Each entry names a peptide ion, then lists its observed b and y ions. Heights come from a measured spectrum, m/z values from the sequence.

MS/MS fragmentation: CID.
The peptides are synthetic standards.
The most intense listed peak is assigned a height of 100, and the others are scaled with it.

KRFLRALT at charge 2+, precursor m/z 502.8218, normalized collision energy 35
233.1496(6)[y2] 273.1815(1)[b4(2+)]
285.2033(22)[b2] 287.1896(4)[y5(2+)]
304.1867(3)[y3] 351.2321(56)[b5(2+)]
386.7507(57)[b6(2+)] 432.2718(9)[b3]
438.7743(84)[y7(2+)] 443.2927(98)[b7(2+)]
460.2878(9)[y4] 545.3558(8)[b4]
573.3719(19)[y5] 701.4569(4)[b5]
720.4403(100)[y6] 772.4941(4)[b6]
876.5414(3)[y7] 885.5781(4)[b7]

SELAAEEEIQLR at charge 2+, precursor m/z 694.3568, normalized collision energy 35
217.0819(14)[b2] 288.2030(37)[y2]
330.1660(31)[b3] 394.2191(1)[y6(2+)]
401.2031(27)[b4] 416.2616(78)[y3]
472.2402(23)[b5] 494.2589(4)[y8(2+)]
529.3456(50)[y4] 586.3195(67)[y10(2+)]
601.2828(31)[b6] 650.8408(1)[y11(2+)]
658.3882(49)[y5] 730.3254(19)[b7]
787.4308(82)[y6] 859.3680(33)[b8]
916.4734(100)[y7] 972.4520(51)[b9]
987.5106(98)[y8] 1058.5476(50)[y9]
1100.5106(32)[b10] 1171.6317(10)[y10]
1213.5947(28)[b11] 1300.6743(1)[y11]

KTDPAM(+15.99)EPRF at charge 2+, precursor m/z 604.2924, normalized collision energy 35
230.1499(2)[b2] 322.1874(1)[y2]
330.6547(1)[b6(2+)] 345.1768(40)[b3]
348.1627(1)[y5(2+)] 383.6812(1)[y6(2+)]
419.2401(55)[y3] 432.2076(14)[y7(2+)]
442.2296(1)[b4] 443.7024(1)[b8(2+)]
489.7211(4)[y8(2+)] 513.2667(2)[b5]
521.7529(6)[b9(2+)] 540.2449(2)[y9(2+)]
548.2827(4)[y4] 660.3021(1)[b6]
695.3181(3)[y5] 766.3552(2)[y6]
789.3447(34)[b7] 863.4080(100)[y7]
886.3975(1)[b8] 978.4349(16)[y8]
1042.4987(1)[b9] 1079.4827(23)[y9]

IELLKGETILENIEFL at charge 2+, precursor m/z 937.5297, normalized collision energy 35
279.1703(3)[y2] 356.2180(10)[b3]
408.2129(7)[y3] 469.3021(9)[b4]
499.3000(1)[b9(2+)] 521.2970(4)[y4]
555.8421(1)[b10(2+)] 597.3970(5)[b5]
620.3634(2)[b11(2+)] 635.3399(9)[y5]
654.4185(2)[b6] 677.3848(14)[b12(2+)]
733.9269(19)[b13(2+)] 759.9243(5)[y13(2+)]
764.3825(14)[y6] 783.4611(19)[b7]
798.4482(44)[b14(2+)] 816.4664(12)[y14(2+)]
871.9824(57)[b15(2+)] 877.4666(58)[y7]
880.9877(5)[y15(2+)] 884.5088(18)[b8]
990.5506(7)[y8] 997.5928(100)[b9]
1091.5983(8)[y9] 1110.6769(37)[b10]
1220.6409(2)[y10] 1239.7195(40)[b11]
1277.6624(13)[y11] 1353.7625(15)[b12]
1405.7573(6)[y12] 1466.8464(35)[b13]
1518.8414(4)[y13] 1595.8890(20)[b14]
1631.9254(2)[y14] 1742.9575(1)[b15]

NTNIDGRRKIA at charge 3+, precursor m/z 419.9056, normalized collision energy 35
166.1206(1)[y3(2+)] 203.1390(4)[y2]
216.0979(11)[b2] 244.1712(1)[y4(2+)]
322.2217(1)[y5(2+)] 330.1408(2)[b3]
331.2340(4)[y3] 350.7325(100)[y6(2+)]
386.1908(21)[b7(2+)] 408.2459(94)[y7(2+)]
443.2249(5)[b4] 464.2414(1)[b8(2+)]
464.7880(14)[y8(2+)] 487.3351(23)[y4]
521.8094(78)[y9(2+)] 528.2889(1)[b9(2+)]
558.2518(5)[b5] 572.3333(24)[y10(2+)]
584.8309(9)[b10(2+)] 643.4362(1)[y5]
700.4576(6)[y6] 771.3744(1)[b7]

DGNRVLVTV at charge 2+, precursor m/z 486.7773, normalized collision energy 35
173.0557(6)[b2] 219.1339(56)[y2]
222.1035(1)[b4(2+)] 287.0986(1)[b3]
318.2024(16)[y3] 328.1797(1)[b6(2+)]
377.7140(5)[b7(2+)] 428.2378(72)[b8(2+)]
431.2864(5)[y4] 443.1997(4)[b4]
530.3548(2)[y5] 542.2681(7)[b5]
655.3522(37)[b6] 686.4559(1)[y6]
754.4206(100)[b7] 800.4988(1)[y7]
855.4683(17)[b8]

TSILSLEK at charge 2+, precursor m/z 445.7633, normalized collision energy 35
147.1128(2)[y1] 189.0870(30)[b2]
238.6394(1)[y4(2+)] 276.1554(2)[y2]
302.1711(10)[b3] 351.7234(11)[y6(2+)]
389.2395(4)[y3] 395.2395(2)[y7(2+)]
415.2551(76)[b4] 476.2715(35)[y4]
502.2871(1)[b5] 589.3555(70)[y5]
615.3712(1)[b6] 702.4396(100)[y6]
744.4138(3)[b7] 789.4716(7)[y7]

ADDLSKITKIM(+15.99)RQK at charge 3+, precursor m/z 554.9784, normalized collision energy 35
187.0713(13)[b2] 216.1399(3)[y3(2+)]
275.1714(1)[y2] 289.6576(1)[y4(2+)]
302.0983(40)[b3] 372.2003(1)[b7(2+)]
415.1823(7)[b4] 422.7242(1)[b8(2+)]
431.2725(6)[y3] 502.2144(8)[b5]
543.3137(30)[b10(2+)] 578.3079(16)[y4]
581.3605(24)[y9(2+)] 616.8314(14)[b11(2+)]
624.8765(100)[y10(2+)] 630.3093(4)[b6]
681.4185(39)[y11(2+)] 691.3920(23)[y5]
694.8820(6)[b12(2+)] 738.9319(91)[y12(2+)]
743.3934(9)[b7] 758.9113(13)[b13(2+)]
796.4454(48)[y13(2+)] 819.4869(4)[y6]
844.4411(7)[b8] 920.5346(5)[y7]
972.5360(7)[b9] 1033.6187(2)[y8]
1085.6201(1)[b10] 1161.7136(1)[y9]
1232.6555(1)[b11] 1248.7456(1)[y10]

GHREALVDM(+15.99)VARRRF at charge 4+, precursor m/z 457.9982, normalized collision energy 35
160.1010(1)[y3(3+)] 160.7486(1)[b4(3+)]
166.0863(18)[y1] 176.0980(3)[b3(2+)]
184.4277(2)[b5(3+)] 195.0876(7)[b2]
212.1347(3)[y4(3+)] 222.1224(1)[b6(3+)]
235.8138(1)[y5(3+)] 240.6193(10)[b4(2+)]
255.1452(3)[b7(3+)] 268.8365(4)[y6(3+)]
276.1379(36)[b5(2+)] 293.4875(14)[b8(3+)]
317.6984(29)[y4(2+)] 317.8484(29)[y7(3+)]
322.1874(6)[y2] 332.6799(84)[b6(2+)]
351.1888(25)[b3] 353.2170(8)[y5(2+)]
356.1907(9)[y8(3+)] 375.5221(39)[b10(3+)]
382.2141(47)[b7(2+)] 389.2135(28)[y9(3+)]
399.2011(11)[b11(3+)] 402.7512(36)[y6(2+)]
426.9082(46)[y10(3+)] 439.7276(100)[b8(2+)]
451.2348(20)[b12(3+)] 476.2689(32)[y7(2+)]
478.2885(5)[y3] 480.2314(11)[b4]
503.2685(12)[b13(3+)] 513.2453(7)[b9(2+)]
533.7823(55)[y8(2+)] 545.6351(37)[y13(3+)]
551.2685(53)[b5] 555.3022(37)[b14(3+)]
583.3166(47)[y9(2+)] 591.3214(6)[y14(3+)]
598.2980(2)[b11(2+)] 634.3896(4)[y4]
639.8586(15)[y10(2+)] 664.3525(25)[b6]
675.3771(5)[y11(2+)] 676.3486(3)[b12(2+)]
705.4267(2)[y5] 739.8984(2)[y12(2+)]
754.3992(1)[b13(2+)] 763.4210(3)[b7]
804.4951(1)[y6] 817.9490(1)[y13(2+)]
878.4479(14)[b8] 951.5305(1)[y7]
1025.4833(1)[b9]

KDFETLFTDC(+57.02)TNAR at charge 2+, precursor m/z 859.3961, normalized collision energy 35
244.1292(2)[b2] 246.1561(2)[y2]
360.1990(3)[y3] 391.1976(5)[b3]
419.1796(1)[y7(2+)] 441.2238(1)[b7(2+)]
461.2467(4)[y4] 520.2402(7)[b4]
549.2559(1)[y9(2+)] 549.2611(1)[b9(2+)]
599.7797(2)[y10(2+)] 621.2773(53)[y5]
621.2878(53)[b5] 629.2764(1)[b10(2+)]
664.3010(1)[y11(2+)] 679.8003(1)[b11(2+)]
734.3719(25)[b6] 736.3043(25)[y6]
772.3403(1)[b13(2+)] 795.3486(7)[y13(2+)]
837.3519(69)[y7] 881.4404(16)[b7]
982.4880(11)[b8] 984.4203(100)[y8]
1097.5044(70)[y9] 1097.5150(70)[b9]
1198.5521(43)[y10] 1257.5457(2)[b10]
1327.5947(11)[y11] 1358.5933(1)[b11]
1472.6362(1)[b12] 1474.6631(17)[y12]
1543.6733(7)[b13] 1589.6901(19)[y13]

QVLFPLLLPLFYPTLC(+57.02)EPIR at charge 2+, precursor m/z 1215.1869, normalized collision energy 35
341.2183(1)[b3] 385.2558(1)[y3]
488.2867(3)[b4] 514.2984(1)[y4]
585.3395(2)[b5] 648.3263(1)[y10(2+)]
674.3290(2)[y5] 698.4236(3)[b6]
753.3947(1)[y12(2+)] 787.4131(1)[y6]
811.5076(9)[b7] 866.4788(1)[y14(2+)]
888.4608(1)[y7] 923.0208(1)[y15(2+)]
924.5917(26)[b8] 971.5472(12)[y16(2+)]
985.5135(16)[y8] 1021.6445(1)[b9]
1045.0814(4)[y17(2+)] 1134.7285(2)[b10]
1148.5769(14)[y9] 1281.7970(4)[b11]
1295.6453(5)[y10] 1408.7294(1)[y11]
1444.8602(4)[b12] 1505.7821(100)[y12]
1541.9131(1)[b13] 1618.8662(24)[y13]
1642.9607(1)[b14] 1731.9502(4)[y14]
1756.0448(1)[b15] 1845.0343(1)[y15]
1916.0754(1)[b16] 1942.0870(15)[y16]